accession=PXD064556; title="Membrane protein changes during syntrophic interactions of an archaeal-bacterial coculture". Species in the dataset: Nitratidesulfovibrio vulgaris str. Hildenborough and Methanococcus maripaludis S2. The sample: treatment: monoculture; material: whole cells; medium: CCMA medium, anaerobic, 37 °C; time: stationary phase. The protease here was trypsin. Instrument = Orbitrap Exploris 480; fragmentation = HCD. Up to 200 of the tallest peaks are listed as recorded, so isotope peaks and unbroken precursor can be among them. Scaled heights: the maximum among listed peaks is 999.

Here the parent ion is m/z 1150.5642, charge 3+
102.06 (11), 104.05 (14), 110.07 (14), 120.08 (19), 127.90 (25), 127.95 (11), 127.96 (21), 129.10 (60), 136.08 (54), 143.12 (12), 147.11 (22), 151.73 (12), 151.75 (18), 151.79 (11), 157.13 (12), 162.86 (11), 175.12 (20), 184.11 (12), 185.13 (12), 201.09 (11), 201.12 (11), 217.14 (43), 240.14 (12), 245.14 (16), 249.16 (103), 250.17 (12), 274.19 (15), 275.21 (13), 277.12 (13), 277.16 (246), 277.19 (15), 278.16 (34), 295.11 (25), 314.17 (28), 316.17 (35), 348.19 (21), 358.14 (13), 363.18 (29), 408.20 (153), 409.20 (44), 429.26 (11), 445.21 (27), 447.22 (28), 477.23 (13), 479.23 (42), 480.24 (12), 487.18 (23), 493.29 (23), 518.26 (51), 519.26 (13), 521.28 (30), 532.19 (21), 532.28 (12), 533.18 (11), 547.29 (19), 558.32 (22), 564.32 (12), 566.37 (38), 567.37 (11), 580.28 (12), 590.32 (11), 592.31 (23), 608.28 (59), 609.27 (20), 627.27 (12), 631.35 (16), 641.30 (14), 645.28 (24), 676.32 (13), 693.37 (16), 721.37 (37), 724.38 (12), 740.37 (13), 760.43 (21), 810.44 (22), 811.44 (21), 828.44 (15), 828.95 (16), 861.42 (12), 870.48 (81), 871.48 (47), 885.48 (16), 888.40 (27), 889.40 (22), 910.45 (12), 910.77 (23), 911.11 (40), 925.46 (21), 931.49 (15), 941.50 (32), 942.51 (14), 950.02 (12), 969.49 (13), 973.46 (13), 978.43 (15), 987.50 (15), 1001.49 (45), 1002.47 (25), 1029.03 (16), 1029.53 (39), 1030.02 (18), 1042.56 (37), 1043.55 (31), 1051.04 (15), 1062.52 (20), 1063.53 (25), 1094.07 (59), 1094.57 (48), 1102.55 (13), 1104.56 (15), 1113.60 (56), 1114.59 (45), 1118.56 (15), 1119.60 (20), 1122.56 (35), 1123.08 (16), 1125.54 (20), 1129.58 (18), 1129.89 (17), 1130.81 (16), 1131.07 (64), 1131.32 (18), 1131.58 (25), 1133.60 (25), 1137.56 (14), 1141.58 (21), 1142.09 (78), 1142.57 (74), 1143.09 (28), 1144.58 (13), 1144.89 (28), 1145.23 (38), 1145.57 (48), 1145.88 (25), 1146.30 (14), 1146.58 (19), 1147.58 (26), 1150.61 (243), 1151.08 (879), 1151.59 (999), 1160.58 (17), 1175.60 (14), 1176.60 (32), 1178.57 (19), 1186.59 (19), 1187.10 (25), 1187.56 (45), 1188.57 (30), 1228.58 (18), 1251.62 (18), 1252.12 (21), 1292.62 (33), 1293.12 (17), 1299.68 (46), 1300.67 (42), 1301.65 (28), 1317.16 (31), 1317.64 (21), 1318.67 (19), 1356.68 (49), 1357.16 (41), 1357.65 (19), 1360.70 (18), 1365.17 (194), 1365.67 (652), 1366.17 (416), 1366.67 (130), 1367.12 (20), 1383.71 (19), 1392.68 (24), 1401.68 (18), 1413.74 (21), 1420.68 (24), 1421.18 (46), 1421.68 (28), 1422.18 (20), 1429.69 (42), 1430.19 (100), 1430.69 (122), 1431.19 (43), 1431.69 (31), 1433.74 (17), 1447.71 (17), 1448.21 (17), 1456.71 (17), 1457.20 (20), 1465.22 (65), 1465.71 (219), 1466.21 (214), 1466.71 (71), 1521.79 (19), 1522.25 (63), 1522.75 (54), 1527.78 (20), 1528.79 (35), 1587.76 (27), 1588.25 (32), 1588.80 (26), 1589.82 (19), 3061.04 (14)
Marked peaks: 147.11 y(1), 275.21 y(2), 566.37 y(4), 810.44 y(6), 925.46 y(7), 1062.52 y(8), 1175.60 y(9), 1360.70 y(11), 1029.03 y(17)^2, 1186.59 y(20)^2, 1365.17 y(23)^2, 1429.69 y(24)^2, 1465.22 y(25)^2, 277.16 b(2), 408.20 b(3), 521.28 b(4), 592.31 b(5), 721.37 b(6), 129.10 y(1)-H2O, 1420.68 y(24)-H2O^2, 1421.18 y(24)-NH3^2, 1456.71 y(25)-NH3^2, 249.16 a(2), 493.29 a(4), 564.32 a(5), 693.37 a(6), 1144.89 precursor-NH3^3, 314.17 int IAE, 316.17 int MIA, 358.14 int EPM, 445.21 int MIAE, 479.23 int YMIA, 487.18 int EPME, 102.06 imm. E, 104.05 imm. M, 110.07 imm. H, 136.08 imm. Y, 250.17 a(2) M+1, 278.16 b(2) M+1, 409.20 b(3) M+1, 480.24 int YMIA M+1, 567.37 y(4) M+1, 811.44 y(6) M+1, 1063.53 y(8) M+1, 1145.23 precursor-NH3^3 M+1, 1145.57 precursor-NH3^3 M+2, 1187.10 y(20)^2 M+1, 1421.68 y(24)-NH3^2 M+1, 1422.18 y(24)-NH3^2 M+2, 1430.19 y(24)^2 M+1, 1430.69 y(24)^2 M+2, 1431.19 y(24)^2 M+3, 1457.20 y(25)-NH3^2 M+1, 1465.71 y(25)^2 M+1, 1466.21 y(25)^2 M+2, 1466.71 y(25)^2 M+3
Candidate: LYMIAEPMEESVYAAYVEGKLHDEDYKKK
Confidence: good
Alternatives: none
Modified residues: none
Molecular formula: C156H237N35O49S2
Calculated mass: 3448.6571 Da
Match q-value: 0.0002
Protein match: Elongation factor 2 (fusA, Q6LXI2)
Protein positions: 491-519